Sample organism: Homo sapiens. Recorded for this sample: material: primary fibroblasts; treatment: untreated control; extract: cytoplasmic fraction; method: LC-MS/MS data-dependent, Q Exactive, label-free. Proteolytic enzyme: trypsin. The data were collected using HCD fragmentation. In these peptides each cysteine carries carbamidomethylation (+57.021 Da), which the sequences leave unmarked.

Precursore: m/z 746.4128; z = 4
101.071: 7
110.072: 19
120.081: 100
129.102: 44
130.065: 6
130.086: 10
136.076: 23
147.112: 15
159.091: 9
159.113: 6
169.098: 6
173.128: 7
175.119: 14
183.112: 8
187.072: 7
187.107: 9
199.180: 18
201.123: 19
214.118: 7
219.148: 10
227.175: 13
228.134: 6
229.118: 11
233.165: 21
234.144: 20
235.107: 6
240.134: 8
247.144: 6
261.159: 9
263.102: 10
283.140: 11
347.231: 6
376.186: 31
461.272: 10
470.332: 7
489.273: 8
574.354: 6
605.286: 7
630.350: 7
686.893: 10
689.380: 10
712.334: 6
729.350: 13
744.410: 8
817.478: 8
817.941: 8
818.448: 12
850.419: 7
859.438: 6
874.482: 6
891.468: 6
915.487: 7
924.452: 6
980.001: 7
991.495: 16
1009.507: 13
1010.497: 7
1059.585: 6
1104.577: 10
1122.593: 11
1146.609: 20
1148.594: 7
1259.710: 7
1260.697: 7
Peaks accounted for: imm(F) 120.08; y1-H2O 129.10; internal LFD 376.19; internal LF-CO 233.17; y10 1146.61; y2 234.14; internal SL 201.12; imm(H) 110.07; internal LI-CO 199.18; b12-H2O 991.50; y1 147.11; internal LI 227.18; b12 1009.51; y14++ isotope 818.45; b4-H2O 283.14; internal DI 229.12; b13 1122.59; y1-NH3 130.09; b13-H2O 1104.58; y4 461.27; internal FD 263.10; y12++ 686.89; y6 689.38; internal LF 261.16; internal VS 187.11; y7 817.48; y14++ 817.94; internal SL-H2O 183.11; internal ILFD 489.27; y13++ 744.41; imm(Q) 101.07; internal SL-CO 173.13; y11++ 630.35; y11 1259.71; b3 214.12; internal VS-CO 159.11; y9 1059.59; y3 347.23; y15++ 874.48; internal FD-CO 235.11; internal LN 228.13; internal VS-H2O 169.10; y5 574.35
Candidate: GGVSVAGHSLGSLILFDILSNQKDLNLSK, probability 0.99
Modifications: none
Theoretical neutral mass: 2981.6186 Da
Error: +1.2 ppm
Share of listed intensity explained: 77%
Bonds covered: 17 of 28
Measured neutral mass: 2981.622 Da
Order taken from the database: G1-V3, S4-S12, N21-Q22